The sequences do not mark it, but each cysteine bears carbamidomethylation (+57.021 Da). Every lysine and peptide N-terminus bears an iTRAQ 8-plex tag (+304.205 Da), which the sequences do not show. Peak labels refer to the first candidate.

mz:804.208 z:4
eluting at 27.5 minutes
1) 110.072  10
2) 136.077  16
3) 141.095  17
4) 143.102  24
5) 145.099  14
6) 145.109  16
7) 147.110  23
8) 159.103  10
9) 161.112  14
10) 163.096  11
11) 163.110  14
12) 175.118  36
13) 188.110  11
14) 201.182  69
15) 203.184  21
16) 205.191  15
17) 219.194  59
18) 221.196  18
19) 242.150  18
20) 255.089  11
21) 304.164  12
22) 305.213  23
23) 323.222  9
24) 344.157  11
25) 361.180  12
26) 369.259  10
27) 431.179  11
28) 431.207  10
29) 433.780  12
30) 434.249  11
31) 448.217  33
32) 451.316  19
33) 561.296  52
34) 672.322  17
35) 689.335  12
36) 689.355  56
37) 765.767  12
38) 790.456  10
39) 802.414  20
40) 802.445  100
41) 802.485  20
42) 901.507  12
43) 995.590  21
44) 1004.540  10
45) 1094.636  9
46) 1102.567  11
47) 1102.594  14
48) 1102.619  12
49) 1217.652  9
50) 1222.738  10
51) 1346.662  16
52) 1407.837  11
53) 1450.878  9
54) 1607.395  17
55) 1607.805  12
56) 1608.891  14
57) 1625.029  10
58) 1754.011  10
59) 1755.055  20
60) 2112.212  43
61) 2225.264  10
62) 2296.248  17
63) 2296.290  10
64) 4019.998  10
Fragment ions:
y1: 175.12
LQ internal: 242.15
y2: 304.16
cleaved tag: 305.21
y3-NH3: 344.16
y3: 361.18
b1 2+: 369.26
b2 2+: 433.78
y4: 448.22
y5: 561.30
y6-NH3: 672.32
y6: 689.36
EEVK internal: 790.46
y7: 802.45
y8: 901.51
b3: 995.59
y10: 1102.59
y12: 1346.66
p 2+: 1607.40
b7: 1755.06
b10: 2112.21
b12-NH3: 2296.29
Candidates, best first:
1) KEEVKVEIEDNSVLQISGER: high
Formula: C118[13C]21H237N36[15N]3O46 | Share of listed intensity explained: 46% | Backbone bonds with an ion: 14 of 19 | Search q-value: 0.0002 | Precursor neutral mass: 3212.803 Da | Stretches of unproven order: V4-E7, E9-D10, N11-S12

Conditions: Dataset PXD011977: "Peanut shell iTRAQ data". Source organism: Arachis hypogaea. Experimental condition: run type: fraction series; material: shell; extract: high-pH reversed-phase peptide fraction; itraq channels: mixed treatment conditions. For digestion, trypsin was used. The measurements were made on TripleTOF 5600.